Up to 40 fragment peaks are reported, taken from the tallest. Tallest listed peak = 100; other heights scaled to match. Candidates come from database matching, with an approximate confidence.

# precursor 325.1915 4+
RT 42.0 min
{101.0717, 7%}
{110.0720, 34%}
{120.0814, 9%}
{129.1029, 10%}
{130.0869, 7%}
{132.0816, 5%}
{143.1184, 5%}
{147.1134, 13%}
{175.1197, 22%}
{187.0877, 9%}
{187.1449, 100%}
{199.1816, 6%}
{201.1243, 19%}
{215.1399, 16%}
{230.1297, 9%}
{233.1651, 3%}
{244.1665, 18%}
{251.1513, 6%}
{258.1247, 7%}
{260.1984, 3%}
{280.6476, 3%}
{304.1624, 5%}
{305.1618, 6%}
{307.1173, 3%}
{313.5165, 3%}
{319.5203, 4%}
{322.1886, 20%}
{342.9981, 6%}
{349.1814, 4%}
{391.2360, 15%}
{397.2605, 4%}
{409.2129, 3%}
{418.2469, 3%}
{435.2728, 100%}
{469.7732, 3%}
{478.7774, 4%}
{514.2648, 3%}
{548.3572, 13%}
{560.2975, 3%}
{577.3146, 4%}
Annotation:
110.0720 → Imm-H
201.1243 → a2
147.1134 → y1
129.1029 → y1-H2O
130.0869 → y1-NH3
319.5203 → y8 3+
397.2605 → y3
478.7774 → y8 2+
469.7732 → y8-H2O 2+
260.1984 → y2
Best hit: LDIHTLAHHLK
Match confidence: 90%
Elemental formula: C59H96N18O15
Calculated mass: 1296.7303 Da
Precursor error: +5.1 ppm
Share of listed intensity explained: 19%
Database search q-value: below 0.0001
Protein match: GTPase-activating protein and VPS9 domain-containing protein 1 (GAPVD1, Q14C86)
Position in protein: 4-14
Protein's organism: Homo sapiens
Measured neutral mass: 1296.737 Da

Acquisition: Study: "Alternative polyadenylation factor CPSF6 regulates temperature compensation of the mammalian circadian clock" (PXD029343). The biological source of the sample is Homo sapiens. Conditions of this sample: strain: U-2 OS; material: cells. Proteins were proteolysed with trypsin. Spectra were recorded on Q Exactive HF using HCD fragmentation.